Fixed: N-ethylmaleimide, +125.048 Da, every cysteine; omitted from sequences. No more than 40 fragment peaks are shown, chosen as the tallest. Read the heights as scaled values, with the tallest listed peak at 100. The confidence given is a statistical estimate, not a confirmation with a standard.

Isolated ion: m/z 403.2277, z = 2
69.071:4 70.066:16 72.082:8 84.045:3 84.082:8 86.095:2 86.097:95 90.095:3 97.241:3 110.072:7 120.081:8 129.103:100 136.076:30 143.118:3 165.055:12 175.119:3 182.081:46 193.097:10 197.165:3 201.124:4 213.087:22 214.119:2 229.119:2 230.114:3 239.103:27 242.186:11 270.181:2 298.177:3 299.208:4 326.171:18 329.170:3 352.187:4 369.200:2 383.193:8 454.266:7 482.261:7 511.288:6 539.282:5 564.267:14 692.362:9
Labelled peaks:
- 70.07: immonium P
- 84.08: immonium K-NH3
- 86.10: immonium L/I
- 136.08: immonium Y
- 182.08: y(1)
- 201.12: internal DI-CO
- 213.09: internal PD
- 229.12: internal DI
- 239.10: y(2)
- 242.19: b(2)
- 326.17: internal PDI
- 352.19: y(3)
- 383.19: internal PDIG
- 454.27: b(4)
- 564.27: y(5)
- 692.36: y(6)
Candidate peptides:
- IKPDIGY (confidence 98%)
Mods: none; Precursor mass error: +3.3 ppm; Matched intensity: 61%; Backbone bonds with an ion: 5 of 6; Precursor neutral mass: 804.441 Da

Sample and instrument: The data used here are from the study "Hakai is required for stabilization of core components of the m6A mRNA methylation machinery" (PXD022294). The sample was taken from Drosophila melanogaster. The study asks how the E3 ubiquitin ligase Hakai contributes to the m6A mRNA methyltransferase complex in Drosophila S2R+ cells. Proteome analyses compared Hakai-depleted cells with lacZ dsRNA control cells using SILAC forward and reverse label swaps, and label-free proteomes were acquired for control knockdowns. Sample conditions: strain: S2R+; material: cells; silac mix: Hakai knockdown (heavy) vs lacZ control knockdown (light), forward. Protease used: trypsin. Fragmentation: HCD; instrument: Q Exactive Plus.